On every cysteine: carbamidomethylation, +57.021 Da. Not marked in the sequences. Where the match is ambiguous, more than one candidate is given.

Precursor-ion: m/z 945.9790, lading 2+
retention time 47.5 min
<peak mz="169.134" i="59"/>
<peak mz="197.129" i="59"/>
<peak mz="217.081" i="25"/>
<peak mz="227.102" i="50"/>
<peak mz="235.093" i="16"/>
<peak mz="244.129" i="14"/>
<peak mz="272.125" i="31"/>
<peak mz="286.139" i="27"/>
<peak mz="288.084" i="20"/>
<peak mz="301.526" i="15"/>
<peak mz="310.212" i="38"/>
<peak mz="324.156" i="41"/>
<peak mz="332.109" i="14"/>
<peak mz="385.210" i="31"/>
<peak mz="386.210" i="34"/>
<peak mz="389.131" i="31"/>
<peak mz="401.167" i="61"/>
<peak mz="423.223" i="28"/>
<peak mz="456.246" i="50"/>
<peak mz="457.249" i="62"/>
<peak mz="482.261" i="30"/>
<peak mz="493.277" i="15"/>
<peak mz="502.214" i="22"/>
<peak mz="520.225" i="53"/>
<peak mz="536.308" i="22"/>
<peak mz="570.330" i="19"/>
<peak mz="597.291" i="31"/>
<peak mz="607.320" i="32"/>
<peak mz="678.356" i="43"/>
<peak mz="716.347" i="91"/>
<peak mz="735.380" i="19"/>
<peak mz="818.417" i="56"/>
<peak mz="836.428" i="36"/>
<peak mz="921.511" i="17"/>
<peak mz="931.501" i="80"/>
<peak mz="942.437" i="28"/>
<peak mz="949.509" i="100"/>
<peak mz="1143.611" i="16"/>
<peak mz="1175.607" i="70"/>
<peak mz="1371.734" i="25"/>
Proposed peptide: LLEHNAGTLPEPVLGDDT
P(correct): 99%
Chemical formula: C82H131N21O30
Calculated mass: 1889.9371 Da
Explained intensity: 84%
Bond coverage: 9 of 17
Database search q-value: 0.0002
Protein: Histidine phosphatase family protein (OGH68_11690, A0ABY6IL96)
Position in protein: 205-222
Species: Streptomyces peucetius
Residues whose order the peaks leave open: L1-H4, P10-E11, P12-V13, L14-D16, D17-T18
Matched peaks:
int. PV-CO: 169.134
int. PV: 197.129
y2-H2O: 217.081
int. PE: 227.102
y2: 235.093
int. LGD: 286.139
int. GDD: 288.084
int. PVL: 310.212
int. PEP: 324.156
y3-H2O: 332.109
int. VLGD: 385.210
y4-H2O: 389.131
int. LGDD: 401.167
int. PEPV: 423.223
int. PVLGD: 482.261
b4: 493.277
y5-H2O: 502.214
y5: 520.225
int. PEPVL: 536.308
int. PVLGDD: 597.291
b5: 607.320
b6: 678.356
y7: 716.347
b7: 735.380
b8-H2O: 818.417
b8: 836.428
a9: 921.511
b9-H2O: 931.501
y9: 942.437
b9: 949.509
b11: 1175.607
b13: 1371.734

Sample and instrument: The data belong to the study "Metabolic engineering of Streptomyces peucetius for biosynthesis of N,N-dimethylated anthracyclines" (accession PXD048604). Organism: Streptomyces peucetius subsp. caesius. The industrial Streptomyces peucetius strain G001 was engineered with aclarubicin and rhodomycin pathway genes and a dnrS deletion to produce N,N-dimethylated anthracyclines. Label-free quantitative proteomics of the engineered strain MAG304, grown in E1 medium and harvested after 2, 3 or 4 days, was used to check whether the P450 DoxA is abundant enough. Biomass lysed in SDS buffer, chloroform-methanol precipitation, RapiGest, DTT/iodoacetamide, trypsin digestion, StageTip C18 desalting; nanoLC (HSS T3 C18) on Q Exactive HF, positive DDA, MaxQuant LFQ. Digestion was done with trypsin. The fragmentation method was HCD, and the measurements were made on Q Exactive HF.